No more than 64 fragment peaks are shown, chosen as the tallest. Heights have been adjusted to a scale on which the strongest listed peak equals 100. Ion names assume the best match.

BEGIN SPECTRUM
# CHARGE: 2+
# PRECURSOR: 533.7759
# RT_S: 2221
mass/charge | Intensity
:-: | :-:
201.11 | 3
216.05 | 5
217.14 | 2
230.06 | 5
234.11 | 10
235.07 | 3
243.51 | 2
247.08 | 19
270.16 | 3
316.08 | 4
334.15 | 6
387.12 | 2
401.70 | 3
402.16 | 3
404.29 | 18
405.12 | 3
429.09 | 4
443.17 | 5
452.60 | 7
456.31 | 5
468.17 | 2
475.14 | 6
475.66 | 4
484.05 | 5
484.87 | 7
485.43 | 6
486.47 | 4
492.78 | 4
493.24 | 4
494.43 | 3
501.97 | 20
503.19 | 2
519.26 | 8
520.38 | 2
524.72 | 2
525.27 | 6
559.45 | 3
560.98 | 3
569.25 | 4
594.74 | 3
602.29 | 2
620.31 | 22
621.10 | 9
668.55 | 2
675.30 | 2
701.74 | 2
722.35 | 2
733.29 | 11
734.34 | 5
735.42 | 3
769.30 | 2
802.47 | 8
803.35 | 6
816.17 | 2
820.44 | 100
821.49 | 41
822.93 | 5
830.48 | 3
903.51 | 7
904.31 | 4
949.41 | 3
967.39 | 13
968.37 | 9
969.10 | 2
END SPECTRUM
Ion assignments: 820.44 (y8+), 821.49 (y8+ isotope), 620.31 (y6+), 247.08 (b2+), 404.29 (y4+), 967.39 (y9+), 733.29 (y7+), 234.11 (y2+), 968.37 (y9+ isotope), 519.26 (y5+), 802.47 (y8-H2O+), 334.15 (b3+), 734.34 (y7+ isotope), 316.08 (b3-H2O+), 405.12 (y4+ isotope), 949.41 (y9-H2O+), 602.29 (y6-H2O+), 520.38 (y5+ isotope)
Assignment: VM(+15.99)SLTDGLSK
Confidence: very high, 99%
Other candidates: none
Elemental formula: C44H79N11O17S
Calculated monoisotopic mass: 1065.5376 Da
Error: -0.3 ppm

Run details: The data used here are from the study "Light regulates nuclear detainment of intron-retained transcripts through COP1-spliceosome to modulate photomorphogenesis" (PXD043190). The origin of the sample is Arabidopsis thaliana. The study asks how light and the E3 ligase COP1 control intron retention and nuclear detainment of intron-retained transcripts through the spliceosome during Arabidopsis seedling photomorphogenesis. For this proteomics part, tagged dominant cop1-6 suppressor proteins (DCS1–DCS6) were immunoprecipitated from overexpression lines, and co-purified proteins were identified to define the DCS interactomes and their links to the spliceosome. Recorded for this sample: genotype: DCS5 overexpression (YFP tag); treatment: immunoprecipitation bait DCS5 (YFP tag). Digestion enzyme: trypsin. Instrument used: Orbitrap Fusion. Fragmentation used: HCD. Fragment tolerance: 0.5 m/z.